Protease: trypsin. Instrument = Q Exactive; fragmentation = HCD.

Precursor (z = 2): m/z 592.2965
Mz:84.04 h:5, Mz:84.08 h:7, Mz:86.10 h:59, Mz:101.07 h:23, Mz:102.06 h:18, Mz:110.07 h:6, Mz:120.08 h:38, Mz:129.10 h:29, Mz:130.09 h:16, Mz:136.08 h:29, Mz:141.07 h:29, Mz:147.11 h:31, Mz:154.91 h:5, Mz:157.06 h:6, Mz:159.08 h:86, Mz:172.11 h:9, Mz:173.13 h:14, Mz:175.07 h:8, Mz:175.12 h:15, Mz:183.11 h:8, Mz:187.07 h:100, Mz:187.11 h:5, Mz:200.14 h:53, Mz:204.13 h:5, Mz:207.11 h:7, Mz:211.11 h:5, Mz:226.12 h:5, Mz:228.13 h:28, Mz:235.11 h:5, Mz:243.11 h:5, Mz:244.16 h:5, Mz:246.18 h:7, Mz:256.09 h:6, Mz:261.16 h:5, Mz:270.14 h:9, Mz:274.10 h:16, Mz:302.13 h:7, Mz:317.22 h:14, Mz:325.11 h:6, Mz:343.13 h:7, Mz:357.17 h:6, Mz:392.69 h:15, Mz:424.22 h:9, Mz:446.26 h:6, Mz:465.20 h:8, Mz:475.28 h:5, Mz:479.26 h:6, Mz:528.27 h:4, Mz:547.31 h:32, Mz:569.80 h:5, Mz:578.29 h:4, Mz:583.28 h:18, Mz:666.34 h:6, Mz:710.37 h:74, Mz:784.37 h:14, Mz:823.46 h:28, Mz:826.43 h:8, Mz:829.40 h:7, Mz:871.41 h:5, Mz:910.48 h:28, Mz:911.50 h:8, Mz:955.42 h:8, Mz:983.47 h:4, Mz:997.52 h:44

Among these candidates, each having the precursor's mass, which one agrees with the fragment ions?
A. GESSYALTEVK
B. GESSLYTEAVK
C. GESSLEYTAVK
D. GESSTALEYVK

The answer is B. b and y ions matched in the spectrum: 7 for A, 11 for B, 9 for C and 7 for D.

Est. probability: 99%
Explained peaks: 187.07: b2; 159.08: a2; 710.37: y6; 86.10: imm(L/I); 997.52: y9; 547.31: y5; 147.11: y1; 129.10: y1-H2O; 136.08: imm(Y); 823.46: y7; 910.48: y8; 102.06: imm(E); 130.09: y1-NH3; 274.10: b3; 317.22: y3; 175.07: int SS; 465.20: int YTEA; 343.13: b4-H2O; 84.08: imm(K-NH3); 246.18: y2; 302.13: int TEA; 446.26: y4; 256.09: b3-H2O; 157.06: int SS-H2O; 84.04: imm(E-H2O)